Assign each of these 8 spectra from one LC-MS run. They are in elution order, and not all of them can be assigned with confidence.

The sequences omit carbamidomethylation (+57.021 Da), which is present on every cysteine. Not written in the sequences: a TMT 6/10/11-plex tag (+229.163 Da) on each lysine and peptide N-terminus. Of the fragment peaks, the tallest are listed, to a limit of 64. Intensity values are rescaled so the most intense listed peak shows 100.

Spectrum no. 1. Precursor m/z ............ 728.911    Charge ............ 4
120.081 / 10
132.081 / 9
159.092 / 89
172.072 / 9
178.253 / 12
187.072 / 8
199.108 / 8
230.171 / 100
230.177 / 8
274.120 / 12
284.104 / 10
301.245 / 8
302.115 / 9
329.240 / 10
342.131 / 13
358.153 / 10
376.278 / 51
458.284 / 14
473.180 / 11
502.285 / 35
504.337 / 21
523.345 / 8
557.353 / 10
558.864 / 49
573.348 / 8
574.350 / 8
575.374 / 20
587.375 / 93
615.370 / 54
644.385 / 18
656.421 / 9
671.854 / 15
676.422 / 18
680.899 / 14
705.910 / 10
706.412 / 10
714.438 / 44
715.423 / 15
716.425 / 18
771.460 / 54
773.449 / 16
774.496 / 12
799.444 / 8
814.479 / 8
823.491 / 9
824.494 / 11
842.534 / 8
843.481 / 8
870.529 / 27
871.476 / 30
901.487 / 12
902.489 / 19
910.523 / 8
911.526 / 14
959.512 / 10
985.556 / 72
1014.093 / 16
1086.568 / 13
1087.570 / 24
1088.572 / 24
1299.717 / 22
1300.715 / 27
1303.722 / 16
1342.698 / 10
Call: NGTIVGVDWNGIPEDATKPNK
Conf.: 99%
Also possible: -
Monoisotopic mass: 2911.6012 Da | Species: Desulfitobacterium hafniense | Precursor neutral mass: 2911.615 Da | Residues whose order the peaks leave open: N1-T3, W9-N10, I12-P13, E14-D15, T17-K18, P19-N20
Peak annotations:
120.081 / 10 "n/a"
132.081 / 9 "n/a"
159.092 / 89 "imm. W"
172.072 / 9 "internal NG"
178.253 / 12 "n/a"
187.072 / 8 "internal DA"
199.108 / 8 "n/a"
230.171 / 100 "cleaved tag"
230.177 / 8 "n/a"
274.120 / 12 "internal DW-CO"
284.104 / 10 "n/a"
301.245 / 8 "n/a"
302.115 / 9 "internal DW"
329.240 / 10 "n/a"
342.131 / 13 "internal PED"
358.153 / 10 "internal WNG"
376.278 / 51 "y1"
458.284 / 14 "n/a"
473.180 / 11 "internal DWNG"
502.285 / 35 "b3"
504.337 / 21 "n/a"
523.345 / 8 "y5++"
557.353 / 10 "n/a"
558.864 / 49 "y6++"
573.348 / 8 "n/a"
574.350 / 8 "n/a"
575.374 / 20 "n/a"
587.375 / 93 "y3"
615.370 / 54 "b4"
644.385 / 18 "n/a"
656.421 / 9 "n/a"
671.854 / 15 "n/a"
676.422 / 18 "n/a"
680.899 / 14 "y8++"
705.910 / 10 "n/a"
706.412 / 10 "n/a"
714.438 / 44 "b5"
715.423 / 15 "n/a"
716.425 / 18 "n/a"
771.460 / 54 "b6"
773.449 / 16 "n/a"
774.496 / 12 "n/a"
799.444 / 8 "n/a"
814.479 / 8 "y11++"
823.491 / 9 "n/a"
824.494 / 11 "n/a"
842.534 / 8 "a7"
843.481 / 8 "n/a"
870.529 / 27 "b7"
871.476 / 30 "internal PEDATK"
901.487 / 12 "n/a"
902.489 / 19 "n/a"
910.523 / 8 "n/a"
911.526 / 14 "n/a"
959.512 / 10 "n/a"
985.556 / 72 "b8"
1014.093 / 16 "n/a"
1086.568 / 13 "n/a"
1087.570 / 24 "n/a"
1088.572 / 24 "n/a"
1299.717 / 22 "n/a"
1300.715 / 27 "n/a"
1303.722 / 16 "n/a"
1342.698 / 10 "b11"
Further peaks fit a co-eluting peptide: LTEAAGEGQWSFTAQK (3+, m/z 728.06): y2 504.34, b3 573.35, y3 575.37, b4 644.39, y4 676.42, b5 715.42, y5 823.49, b7 901.49, y6 910.52, b9 1086.57

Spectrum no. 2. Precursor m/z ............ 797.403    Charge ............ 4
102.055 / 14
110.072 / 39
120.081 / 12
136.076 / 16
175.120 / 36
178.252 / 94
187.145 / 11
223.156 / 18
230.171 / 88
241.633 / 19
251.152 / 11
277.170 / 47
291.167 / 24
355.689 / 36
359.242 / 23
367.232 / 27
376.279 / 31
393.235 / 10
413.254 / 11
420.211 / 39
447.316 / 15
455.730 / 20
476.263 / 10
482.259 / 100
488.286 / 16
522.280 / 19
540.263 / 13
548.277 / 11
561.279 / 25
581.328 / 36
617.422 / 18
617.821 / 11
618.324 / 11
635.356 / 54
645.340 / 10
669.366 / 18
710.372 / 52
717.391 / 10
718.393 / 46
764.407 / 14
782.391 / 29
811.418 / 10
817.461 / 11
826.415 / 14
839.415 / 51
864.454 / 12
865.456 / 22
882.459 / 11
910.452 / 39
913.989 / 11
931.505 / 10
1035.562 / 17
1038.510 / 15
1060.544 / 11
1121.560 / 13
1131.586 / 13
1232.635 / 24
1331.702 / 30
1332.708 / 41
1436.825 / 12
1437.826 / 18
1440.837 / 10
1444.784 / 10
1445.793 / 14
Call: HDVEEAQTLAM(ox)AHIVTAENVM(ox)FEALR
Conf.: 90%
Also possible: -
Monoisotopic mass: 3185.5688 Da | Species: Desulfitobacterium hafniense | Precursor neutral mass: 3185.583 Da | Residues whose order the peaks leave open: T8-V20, A24-L25
Peak annotations:
102.055 / 14 "imm. E"
110.072 / 39 "imm. H"
120.081 / 12 "imm. F"
136.076 / 16 "n/a"
175.120 / 36 "y1"
178.252 / 94 "n/a"
187.145 / 11 "n/a"
223.156 / 18 "internal HI-CO"
230.171 / 88 "cleaved tag"
241.633 / 19 "b2++"
251.152 / 11 "internal HI"
277.170 / 47 "n/a"
291.167 / 24 "b3++"
355.689 / 36 "b4++"
359.242 / 23 "y3"
367.232 / 27 "b1"
376.279 / 31 "n/a"
393.235 / 10 "n/a"
413.254 / 11 "n/a"
420.211 / 39 "b5++"
447.316 / 15 "n/a"
455.730 / 20 "b6++"
476.263 / 10 "n/a"
482.259 / 100 "b2"
488.286 / 16 "y4"
522.280 / 19 "n/a"
540.263 / 13 "n/a"
548.277 / 11 "n/a"
561.279 / 25 "b8-H2O++"
581.328 / 36 "b3"
617.422 / 18 "n/a"
617.821 / 11 "b9-H2O++"
618.324 / 11 "y5-NH3"
635.356 / 54 "y5"
645.340 / 10 "n/a"
669.366 / 18 "n/a"
710.372 / 52 "b4"
717.391 / 10 "n/a"
718.393 / 46 "y6-CH4SO"
764.407 / 14 "n/a"
782.391 / 29 "y6"
811.418 / 10 "a5"
817.461 / 11 "y7-CH4SO"
826.415 / 14 "y22+++"
839.415 / 51 "b5"
864.454 / 12 "n/a"
865.456 / 22 "n/a"
882.459 / 11 "a6"
910.452 / 39 "b6"
913.989 / 11 "n/a"
931.505 / 10 "y8-CH4SO"
1035.562 / 17 "n/a"
1038.510 / 15 "b7"
1060.544 / 11 "y9-CH4SO"
1121.560 / 13 "n/a"
1131.586 / 13 "y10-CH4SO"
1232.635 / 24 "y11-CH4SO"
1331.702 / 30 "y12-CH4SO"
1332.708 / 41 "y12-CH4SO M+1"
1436.825 / 12 "n/a"
1437.826 / 18 "n/a"
1440.837 / 10 "n/a"
1444.784 / 10 "y13-CH4SO"
1445.793 / 14 "y13-CH4SO M+1"
Further peaks fit a co-eluting peptide: YEIETIGIAK (2+, m/z 797.98): y1 376.28, y2 447.32, b2 522.28, y4 617.42, b4 764.41, b5 865.46, b7 1035.56

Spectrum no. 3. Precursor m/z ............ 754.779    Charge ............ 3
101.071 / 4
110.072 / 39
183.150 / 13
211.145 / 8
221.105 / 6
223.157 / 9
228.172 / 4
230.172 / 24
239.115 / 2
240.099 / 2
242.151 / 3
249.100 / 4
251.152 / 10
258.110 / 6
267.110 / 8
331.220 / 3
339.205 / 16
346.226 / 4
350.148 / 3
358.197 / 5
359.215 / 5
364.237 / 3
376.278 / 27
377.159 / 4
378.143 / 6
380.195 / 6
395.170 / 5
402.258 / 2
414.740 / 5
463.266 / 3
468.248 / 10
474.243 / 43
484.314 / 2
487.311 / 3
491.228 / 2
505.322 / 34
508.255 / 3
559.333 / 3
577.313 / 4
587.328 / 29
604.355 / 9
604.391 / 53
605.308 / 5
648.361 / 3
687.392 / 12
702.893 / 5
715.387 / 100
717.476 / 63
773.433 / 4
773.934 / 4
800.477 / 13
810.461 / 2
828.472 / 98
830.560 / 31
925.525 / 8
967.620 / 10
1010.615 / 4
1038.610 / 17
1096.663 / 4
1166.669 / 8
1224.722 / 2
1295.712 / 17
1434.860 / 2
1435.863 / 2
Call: EDIQLPIQEHLIVEK
Conf.: 99%
Also possible: -
Monoisotopic mass: 2261.3037 Da | Species: Desulfitobacterium hafniense | Precursor neutral mass: 2261.315 Da | Residues whose order the peaks leave open: none
Peak annotations:
101.071 / 4 "imm. Q"
110.072 / 39 "imm. H"
183.150 / 13 "internal LP-CO"
211.145 / 8 "internal LP"
221.105 / 6 "n/a"
223.157 / 9 "internal HL-CO"
228.172 / 4 "n/a"
230.172 / 24 "cleaved tag"
239.115 / 2 "internal EH-CO"
240.099 / 2 "internal QE-H2O"
242.151 / 3 "internal IQ"
249.100 / 4 "internal EH-H2O"
251.152 / 10 "internal HL"
258.110 / 6 "internal QE"
267.110 / 8 "internal EH"
331.220 / 3 "a1"
339.205 / 16 "internal QLP"
346.226 / 4 "n/a"
350.148 / 3 "n/a"
358.197 / 5 "n/a"
359.215 / 5 "b1"
364.237 / 3 "internal HLI"
376.278 / 27 "y1"
377.159 / 4 "internal QEH-H2O"
378.143 / 6 "n/a"
380.195 / 6 "internal EHL"
395.170 / 5 "internal QEH"
402.258 / 2 "n/a"
414.740 / 5 "n/a"
463.266 / 3 "n/a"
468.248 / 10 "internal PIQE"
474.243 / 43 "b2"
484.314 / 2 "y6++"
487.311 / 3 "y2-H2O"
491.228 / 2 "n/a"
505.322 / 34 "y2"
508.255 / 3 "internal IQEH"
559.333 / 3 "a3"
577.313 / 4 "n/a"
587.328 / 29 "b3"
604.355 / 9 "y8-NH3++"
604.391 / 53 "y3"
605.308 / 5 "internal PIQEH"
648.361 / 3 "n/a"
687.392 / 12 "a4"
702.893 / 5 "n/a"
715.387 / 100 "b4"
717.476 / 63 "y4"
773.433 / 4 "b11++"
773.934 / 4 "b11++ M+1"
800.477 / 13 "a5"
810.461 / 2 "b5-H2O"
828.472 / 98 "b5"
830.560 / 31 "y5"
925.525 / 8 "b6"
967.620 / 10 "y6"
1010.615 / 4 "a7"
1038.610 / 17 "b7"
1096.663 / 4 "y7"
1166.669 / 8 "b8"
1224.722 / 2 "y8"
1295.712 / 17 "b9"
1434.860 / 2 "y10"
1435.863 / 2 "y10 M+1"

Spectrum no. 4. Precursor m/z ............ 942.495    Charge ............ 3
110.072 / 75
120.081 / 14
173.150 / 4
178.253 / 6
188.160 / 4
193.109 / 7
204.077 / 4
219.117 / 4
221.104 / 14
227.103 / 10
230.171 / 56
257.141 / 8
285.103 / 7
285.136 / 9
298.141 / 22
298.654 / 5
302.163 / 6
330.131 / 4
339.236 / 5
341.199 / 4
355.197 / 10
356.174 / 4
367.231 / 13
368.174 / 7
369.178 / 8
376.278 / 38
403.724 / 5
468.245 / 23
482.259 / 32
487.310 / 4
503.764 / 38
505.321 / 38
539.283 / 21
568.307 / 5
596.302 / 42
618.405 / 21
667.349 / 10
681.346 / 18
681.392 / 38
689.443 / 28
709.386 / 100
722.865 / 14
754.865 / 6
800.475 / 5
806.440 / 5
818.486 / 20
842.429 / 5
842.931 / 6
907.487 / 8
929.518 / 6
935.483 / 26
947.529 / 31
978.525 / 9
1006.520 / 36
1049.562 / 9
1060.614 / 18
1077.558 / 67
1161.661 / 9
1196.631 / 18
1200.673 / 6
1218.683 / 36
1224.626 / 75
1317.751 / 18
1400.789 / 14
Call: HDNLPEAAFHM(ox)VGTIEEAIEK
Conf.: 99%
Also possible: -
Monoisotopic mass: 2824.4471 Da | Species: Desulfitobacterium hafniense | Precursor neutral mass: 2824.463 Da | Residues whose order the peaks leave open: none
Peak annotations:
110.072 / 75 "imm. H"
120.081 / 14 "imm. F"
173.150 / 4 "n/a"
178.253 / 6 "n/a"
188.160 / 4 "n/a"
193.109 / 7 "n/a"
204.077 / 4 "n/a"
219.117 / 4 "n/a"
221.104 / 14 "n/a"
227.103 / 10 "internal PE"
230.171 / 56 "cleaved tag"
257.141 / 8 "internal FH-CO"
285.103 / 7 "internal HM(ox)"
285.136 / 9 "internal FH"
298.141 / 22 "internal PEA"
298.654 / 5 "b3++"
302.163 / 6 "n/a"
330.131 / 4 "internal EEA"
339.236 / 5 "a1"
341.199 / 4 "n/a"
355.197 / 10 "b4++"
356.174 / 4 "internal AFH"
367.231 / 13 "b1"
368.174 / 7 "n/a"
369.178 / 8 "internal PEAA"
376.278 / 38 "y1"
403.724 / 5 "b5++"
468.245 / 23 "b6++"
482.259 / 32 "b2"
487.310 / 4 "y2-H2O"
503.764 / 38 "b7++"
505.321 / 38 "y2"
539.283 / 21 "b8++"
568.307 / 5 "a3"
596.302 / 42 "b3"
618.405 / 21 "y3"
667.349 / 10 "n/a"
681.346 / 18 "b10++"
681.392 / 38 "a4"
689.443 / 28 "y4"
709.386 / 100 "b4"
722.865 / 14 "n/a"
754.865 / 6 "b11++"
800.475 / 5 "y5-H2O"
806.440 / 5 "b5"
818.486 / 20 "y5"
842.429 / 5 "n/a"
842.931 / 6 "n/a"
907.487 / 8 "a6"
929.518 / 6 "y6-H2O"
935.483 / 26 "b6"
947.529 / 31 "y6"
978.525 / 9 "a7"
1006.520 / 36 "b7"
1049.562 / 9 "a8"
1060.614 / 18 "y7"
1077.558 / 67 "b8"
1161.661 / 9 "y8"
1196.631 / 18 "a9"
1200.673 / 6 "y9-H2O"
1218.683 / 36 "y9"
1224.626 / 75 "b9"
1317.751 / 18 "y10"
1400.789 / 14 "y11-CH4SO"

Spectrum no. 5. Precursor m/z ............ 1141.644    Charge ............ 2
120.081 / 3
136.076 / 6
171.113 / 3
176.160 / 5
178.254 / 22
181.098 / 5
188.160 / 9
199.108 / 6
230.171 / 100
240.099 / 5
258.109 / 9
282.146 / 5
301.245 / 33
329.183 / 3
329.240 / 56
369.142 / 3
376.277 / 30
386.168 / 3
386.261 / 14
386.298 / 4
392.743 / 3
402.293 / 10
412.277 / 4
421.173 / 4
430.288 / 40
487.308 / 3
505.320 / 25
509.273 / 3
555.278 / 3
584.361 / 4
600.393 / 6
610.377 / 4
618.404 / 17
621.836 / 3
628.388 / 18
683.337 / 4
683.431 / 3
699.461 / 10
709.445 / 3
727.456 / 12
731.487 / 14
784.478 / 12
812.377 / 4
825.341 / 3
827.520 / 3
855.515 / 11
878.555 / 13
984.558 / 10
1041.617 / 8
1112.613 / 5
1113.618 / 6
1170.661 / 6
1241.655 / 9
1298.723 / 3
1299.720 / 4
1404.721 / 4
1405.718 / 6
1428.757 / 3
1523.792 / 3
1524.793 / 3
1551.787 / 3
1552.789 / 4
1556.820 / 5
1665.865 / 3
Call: VTPTVGAEQEYFLIEK
Conf.: 99%
Also possible: -
Monoisotopic mass: 2281.2611 Da | Species: Desulfitobacterium hafniense | Precursor neutral mass: 2281.273 Da | Residues whose order the peaks leave open: P3-T4
Peak annotations:
120.081 / 3 "imm. F"
136.076 / 6 "imm. Y"
171.113 / 3 "internal TP-CO"
176.160 / 5 "n/a"
178.254 / 22 "n/a"
181.098 / 5 "internal TP-H2O"
188.160 / 9 "n/a"
199.108 / 6 "internal TP"
230.171 / 100 "cleaved tag"
240.099 / 5 "internal EQ-H2O"
258.109 / 9 "internal EQ"
282.146 / 5 "n/a"
301.245 / 33 "a1"
329.183 / 3 "internal TVGA"
329.240 / 56 "b1"
369.142 / 3 "n/a"
376.277 / 30 "y1"
386.168 / 3 "internal GAEQ"
386.261 / 14 "n/a"
386.298 / 4 "n/a"
392.743 / 3 "n/a"
402.293 / 10 "a2"
412.277 / 4 "b2-H2O"
421.173 / 4 "internal QEY"
430.288 / 40 "b2"
487.308 / 3 "y2-H2O"
505.320 / 25 "y2"
509.273 / 3 "n/a"
555.278 / 3 "internal PTVGAE"
584.361 / 4 "n/a"
600.393 / 6 "y3-H2O"
610.377 / 4 "b4-H2O"
618.404 / 17 "y3"
621.836 / 3 "n/a"
628.388 / 18 "b4"
683.337 / 4 "n/a"
683.431 / 3 "n/a"
699.461 / 10 "a5"
709.445 / 3 "b5-H2O"
727.456 / 12 "b5"
731.487 / 14 "y4"
784.478 / 12 "b6"
812.377 / 4 "n/a"
825.341 / 3 "n/a"
827.520 / 3 "a7"
855.515 / 11 "b7"
878.555 / 13 "y5"
984.558 / 10 "b8"
1041.617 / 8 "y6"
1112.613 / 5 "b9"
1113.618 / 6 "b9 M+1"
1170.661 / 6 "y7"
1241.655 / 9 "b10"
1298.723 / 3 "y8"
1299.720 / 4 "n/a"
1404.721 / 4 "b11"
1405.718 / 6 "b11 M+1"
1428.757 / 3 "n/a"
1523.792 / 3 "a12"
1524.793 / 3 "a12 M+1"
1551.787 / 3 "b12"
1552.789 / 4 "b12 M+1"
1556.820 / 5 "n/a"
1665.865 / 3 "n/a"

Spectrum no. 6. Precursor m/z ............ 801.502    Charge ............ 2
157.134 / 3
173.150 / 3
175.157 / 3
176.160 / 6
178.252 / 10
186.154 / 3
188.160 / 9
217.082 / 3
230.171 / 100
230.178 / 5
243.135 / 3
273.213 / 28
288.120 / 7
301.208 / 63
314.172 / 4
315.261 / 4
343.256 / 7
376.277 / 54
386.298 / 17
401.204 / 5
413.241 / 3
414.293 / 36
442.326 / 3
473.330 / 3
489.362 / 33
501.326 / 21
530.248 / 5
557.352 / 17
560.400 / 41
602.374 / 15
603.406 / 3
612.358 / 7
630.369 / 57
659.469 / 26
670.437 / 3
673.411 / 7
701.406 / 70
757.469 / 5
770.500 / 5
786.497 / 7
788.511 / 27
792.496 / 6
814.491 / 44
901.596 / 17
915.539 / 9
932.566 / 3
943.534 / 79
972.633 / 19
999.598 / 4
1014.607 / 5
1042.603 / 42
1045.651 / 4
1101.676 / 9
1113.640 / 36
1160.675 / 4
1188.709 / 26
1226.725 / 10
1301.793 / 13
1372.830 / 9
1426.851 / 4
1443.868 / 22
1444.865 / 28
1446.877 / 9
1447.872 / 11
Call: LVDISLENLK
Conf.: 99%
Also possible: -
Monoisotopic mass: 1600.9806 Da | Species: Desulfitobacterium hafniense | Precursor neutral mass: 1600.989 Da | Residues whose order the peaks leave open: L6-E7
Peak annotations:
157.134 / 3 "n/a"
173.150 / 3 "n/a"
175.157 / 3 "n/a"
176.160 / 6 "n/a"
178.252 / 10 "n/a"
186.154 / 3 "n/a"
188.160 / 9 "n/a"
217.082 / 3 "n/a"
230.171 / 100 "cleaved tag"
230.178 / 5 "n/a"
243.135 / 3 "n/a"
273.213 / 28 "n/a"
288.120 / 7 "n/a"
301.208 / 63 "n/a"
314.172 / 4 "n/a"
315.261 / 4 "a1"
343.256 / 7 "b1"
376.277 / 54 "y1"
386.298 / 17 "n/a"
401.204 / 5 "n/a"
413.241 / 3 "n/a"
414.293 / 36 "n/a"
442.326 / 3 "b2"
473.330 / 3 "n/a"
489.362 / 33 "y2"
501.326 / 21 "n/a"
530.248 / 5 "n/a"
557.352 / 17 "b3"
560.400 / 41 "n/a"
602.374 / 15 "n/a"
603.406 / 3 "y3"
612.358 / 7 "n/a"
630.369 / 57 "n/a"
659.469 / 26 "n/a"
670.437 / 3 "b4"
673.411 / 7 "n/a"
701.406 / 70 "n/a"
757.469 / 5 "b5"
770.500 / 5 "n/a"
786.497 / 7 "n/a"
788.511 / 27 "n/a"
792.496 / 6 "parent-H2O++"
814.491 / 44 "n/a"
901.596 / 17 "n/a"
915.539 / 9 "y6-NH3"
932.566 / 3 "y6"
943.534 / 79 "n/a"
972.633 / 19 "n/a"
999.598 / 4 "b7"
1014.607 / 5 "n/a"
1042.603 / 42 "n/a"
1045.651 / 4 "y7"
1101.676 / 9 "n/a"
1113.640 / 36 "b8"
1160.675 / 4 "y8"
1188.709 / 26 "n/a"
1226.725 / 10 "b9"
1301.793 / 13 "n/a"
1372.830 / 9 "n/a"
1426.851 / 4 "n/a"
1443.868 / 22 "n/a"
1444.865 / 28 "n/a"
1446.877 / 9 "n/a"
1447.872 / 11 "n/a"

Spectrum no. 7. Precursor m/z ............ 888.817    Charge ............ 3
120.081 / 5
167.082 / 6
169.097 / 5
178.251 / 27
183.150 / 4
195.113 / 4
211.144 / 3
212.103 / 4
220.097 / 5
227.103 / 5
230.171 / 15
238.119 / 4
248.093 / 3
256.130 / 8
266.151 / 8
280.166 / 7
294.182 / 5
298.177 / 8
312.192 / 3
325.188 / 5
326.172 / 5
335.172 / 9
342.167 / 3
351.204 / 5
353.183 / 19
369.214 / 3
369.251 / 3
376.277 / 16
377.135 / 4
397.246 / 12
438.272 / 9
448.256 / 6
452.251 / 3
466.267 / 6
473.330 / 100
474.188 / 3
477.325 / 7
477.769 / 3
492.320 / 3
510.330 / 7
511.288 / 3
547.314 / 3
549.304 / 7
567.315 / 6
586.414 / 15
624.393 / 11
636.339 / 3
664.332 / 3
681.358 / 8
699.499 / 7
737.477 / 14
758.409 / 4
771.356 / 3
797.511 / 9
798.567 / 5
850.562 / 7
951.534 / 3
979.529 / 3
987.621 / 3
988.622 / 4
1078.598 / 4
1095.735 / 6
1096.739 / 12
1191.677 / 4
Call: M(ox)LGPNITEFYPEVMPNLPK
Conf.: 90%
Also possible: -
Monoisotopic mass: 2663.4109 Da | Species: Desulfitobacterium hafniense | Precursor neutral mass: 2663.429 Da | Residues whose order the peaks leave open: M1-G3, P4-N5, I6-M14, P15-N16
Peak annotations:
120.081 / 5 "imm. F"
167.082 / 6 "n/a"
169.097 / 5 "n/a"
178.251 / 27 "n/a"
183.150 / 4 "n/a"
195.113 / 4 "n/a"
211.144 / 3 "n/a"
212.103 / 4 "n/a"
220.097 / 5 "n/a"
227.103 / 5 "n/a"
230.171 / 15 "cleaved tag"
238.119 / 4 "n/a"
248.093 / 3 "n/a"
256.130 / 8 "n/a"
266.151 / 8 "n/a"
280.166 / 7 "n/a"
294.182 / 5 "n/a"
298.177 / 8 "n/a"
312.192 / 3 "n/a"
325.188 / 5 "internal PNI"
326.172 / 5 "internal PEV"
335.172 / 9 "n/a"
342.167 / 3 "n/a"
351.204 / 5 "n/a"
353.183 / 19 "n/a"
369.214 / 3 "n/a"
369.251 / 3 "n/a"
376.277 / 16 "y1"
377.135 / 4 "n/a"
397.246 / 12 "n/a"
438.272 / 9 "n/a"
448.256 / 6 "n/a"
452.251 / 3 "n/a"
466.267 / 6 "n/a"
473.330 / 100 "y2"
474.188 / 3 "n/a"
477.325 / 7 "n/a"
477.769 / 3 "n/a"
492.320 / 3 "n/a"
510.330 / 7 "n/a"
511.288 / 3 "n/a"
547.314 / 3 "b3"
549.304 / 7 "n/a"
567.315 / 6 "n/a"
586.414 / 15 "y3"
624.393 / 11 "n/a"
636.339 / 3 "n/a"
664.332 / 3 "n/a"
681.358 / 8 "n/a"
699.499 / 7 "n/a"
737.477 / 14 "n/a"
758.409 / 4 "b5"
771.356 / 3 "n/a"
797.511 / 9 "y5"
798.567 / 5 "n/a"
850.562 / 7 "n/a"
951.534 / 3 "n/a"
979.529 / 3 "n/a"
987.621 / 3 "n/a"
988.622 / 4 "n/a"
1078.598 / 4 "n/a"
1095.735 / 6 "n/a"
1096.739 / 12 "n/a"
1191.677 / 4 "n/a"

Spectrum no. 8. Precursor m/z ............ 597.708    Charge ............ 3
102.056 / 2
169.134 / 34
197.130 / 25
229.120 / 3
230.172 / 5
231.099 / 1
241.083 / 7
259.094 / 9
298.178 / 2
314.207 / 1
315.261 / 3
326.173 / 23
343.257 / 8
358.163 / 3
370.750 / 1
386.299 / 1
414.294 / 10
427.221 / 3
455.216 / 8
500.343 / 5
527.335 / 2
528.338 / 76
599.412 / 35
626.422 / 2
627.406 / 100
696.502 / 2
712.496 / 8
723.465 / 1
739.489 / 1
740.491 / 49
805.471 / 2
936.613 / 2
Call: VAYLEIIGLVDK
Conf.: 60%
Also possible: -
Precursor neutral mass: 1790.102 Da
Peak annotations:
102.056 / 2 "imm. E"
169.134 / 34 "n/a"
197.130 / 25 "n/a"
229.120 / 3 "n/a"
230.172 / 5 "cleaved tag"
231.099 / 1 "n/a"
241.083 / 7 "n/a"
259.094 / 9 "n/a"
298.178 / 2 "n/a"
314.207 / 1 "n/a"
315.261 / 3 "n/a"
326.173 / 23 "n/a"
343.257 / 8 "n/a"
358.163 / 3 "n/a"
370.750 / 1 "n/a"
386.299 / 1 "n/a"
414.294 / 10 "n/a"
427.221 / 3 "n/a"
455.216 / 8 "n/a"
500.343 / 5 "n/a"
527.335 / 2 "n/a"
528.338 / 76 "n/a"
599.412 / 35 "n/a"
626.422 / 2 "n/a"
627.406 / 100 "n/a"
696.502 / 2 "n/a"
712.496 / 8 "n/a"
723.465 / 1 "n/a"
739.489 / 1 "n/a"
740.491 / 49 "n/a"
805.471 / 2 "b5"
936.613 / 2 "n/a"

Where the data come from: Organism of origin: Desulfitobacterium hafniense DCB-2. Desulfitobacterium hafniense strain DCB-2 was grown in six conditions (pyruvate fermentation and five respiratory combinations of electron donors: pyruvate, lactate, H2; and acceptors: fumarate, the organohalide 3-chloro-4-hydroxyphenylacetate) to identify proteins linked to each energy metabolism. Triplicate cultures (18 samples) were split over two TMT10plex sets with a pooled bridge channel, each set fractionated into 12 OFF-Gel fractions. Sample conditions: strain: DCB-2; material: cells; extract: OFF-Gel peptide fraction; fraction: 02. Protein cleavage by trypsin. Tandem mass spectra were obtained on Orbitrap Fusion Lumos by means of HCD fragmentation.